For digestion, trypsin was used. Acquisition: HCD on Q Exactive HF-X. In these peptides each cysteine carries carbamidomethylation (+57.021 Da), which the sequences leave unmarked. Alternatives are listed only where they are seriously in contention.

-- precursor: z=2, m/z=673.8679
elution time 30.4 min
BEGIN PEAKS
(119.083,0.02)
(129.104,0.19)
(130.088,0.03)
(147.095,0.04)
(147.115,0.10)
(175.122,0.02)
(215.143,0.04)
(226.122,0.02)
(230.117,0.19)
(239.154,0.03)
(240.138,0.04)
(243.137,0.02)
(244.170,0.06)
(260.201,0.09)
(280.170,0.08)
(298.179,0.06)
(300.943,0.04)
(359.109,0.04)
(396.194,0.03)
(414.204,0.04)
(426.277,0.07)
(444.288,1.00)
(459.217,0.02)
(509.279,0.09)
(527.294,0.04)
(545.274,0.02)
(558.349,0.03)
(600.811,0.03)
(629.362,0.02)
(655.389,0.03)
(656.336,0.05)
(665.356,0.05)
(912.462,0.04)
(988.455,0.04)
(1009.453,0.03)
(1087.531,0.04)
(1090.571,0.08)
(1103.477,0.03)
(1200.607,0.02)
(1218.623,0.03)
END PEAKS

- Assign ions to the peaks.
  y1 at 147.115 | y2 at 260.201 | y10 at 1090.571 | y11 at 1218.623 | b8^2 at 459.217 | b9 at 988.455 | b10 at 1087.531 | b11 at 1200.607 | b11^2 at 600.811 | y1-18 at 129.104 | y1-17 at 130.088 | b2-18 at 239.154 | b2-17 at 240.138 | precursor-17^2 at 665.356

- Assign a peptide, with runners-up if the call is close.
  KQSANMQEAVIK
Match confidence: high, 99%
Alternative assignments: none

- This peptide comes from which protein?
  Putative export protein (BTBSAS_50160, A0A2X0SA94, Brochothrix thermosphacta), residues 224 to 235 (shared; other genes: 1).

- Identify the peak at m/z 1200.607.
  m/z 1200.607, ion b11, the first 11 residues (KQSANMQEAVI), charge 1+.

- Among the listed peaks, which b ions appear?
  b8, b9, b10 and b11.

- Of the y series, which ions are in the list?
  y1, y2, y10 and y11.